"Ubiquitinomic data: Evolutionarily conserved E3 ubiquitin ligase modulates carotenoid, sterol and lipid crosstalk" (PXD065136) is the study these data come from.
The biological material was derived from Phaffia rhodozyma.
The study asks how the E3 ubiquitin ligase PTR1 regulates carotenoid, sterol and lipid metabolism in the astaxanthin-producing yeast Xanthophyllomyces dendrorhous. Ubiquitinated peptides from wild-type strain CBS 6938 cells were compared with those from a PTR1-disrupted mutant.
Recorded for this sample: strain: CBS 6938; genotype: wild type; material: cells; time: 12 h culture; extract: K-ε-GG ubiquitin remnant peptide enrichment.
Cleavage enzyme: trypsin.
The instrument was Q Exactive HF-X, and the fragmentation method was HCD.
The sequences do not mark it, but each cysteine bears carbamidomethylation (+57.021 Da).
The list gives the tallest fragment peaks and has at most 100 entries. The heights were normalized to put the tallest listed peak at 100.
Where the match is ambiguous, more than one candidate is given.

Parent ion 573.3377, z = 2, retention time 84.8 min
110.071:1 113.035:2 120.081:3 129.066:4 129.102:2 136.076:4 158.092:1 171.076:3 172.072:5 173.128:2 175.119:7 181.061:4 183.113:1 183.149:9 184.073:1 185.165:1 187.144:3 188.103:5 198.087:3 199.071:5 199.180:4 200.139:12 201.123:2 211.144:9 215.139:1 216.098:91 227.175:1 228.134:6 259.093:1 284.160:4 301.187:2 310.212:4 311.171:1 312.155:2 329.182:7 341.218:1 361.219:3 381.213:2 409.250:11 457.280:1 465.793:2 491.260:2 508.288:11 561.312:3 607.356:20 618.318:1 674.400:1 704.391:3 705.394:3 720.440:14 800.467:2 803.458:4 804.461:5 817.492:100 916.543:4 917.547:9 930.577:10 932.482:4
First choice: TNLPIVFSVR
Probability correct: 0.99
Alternatives: n/a
Precursor error: +0.4 ppm
Share of listed intensity explained: 80%
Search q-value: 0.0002
Taxon: Phaffia rhodozyma
Neutral mass: 1144.661 Da
Marked peaks:
* 817.492 = y7
* 216.098 = b2
* 607.356 = y5
* 720.440 = y6
* 200.139 = internal NL-CO
* 409.250 = y7²⁺
* 508.288 = y4
* 930.577 = y8
* 183.149 = internal LP-CO
* 211.144 = internal LP
* 175.119 = y1
* 329.182 = b3
* 228.134 = internal NL
* 188.103 = a2
* 199.071 = b2-NH3
* 310.212 = internal PIV
* 361.219 = y3
* 120.081 = imm F
* 198.087 = b2-H2O
* 800.467 = y7-NH3
* 312.155 = b3-NH3
* 301.187 = a3
* 465.793 = y8²⁺
* 491.260 = y4-NH3
* 457.280 = y8-NH3²⁺
* 311.171 = b3-H2O
* 158.092 = y1-NH3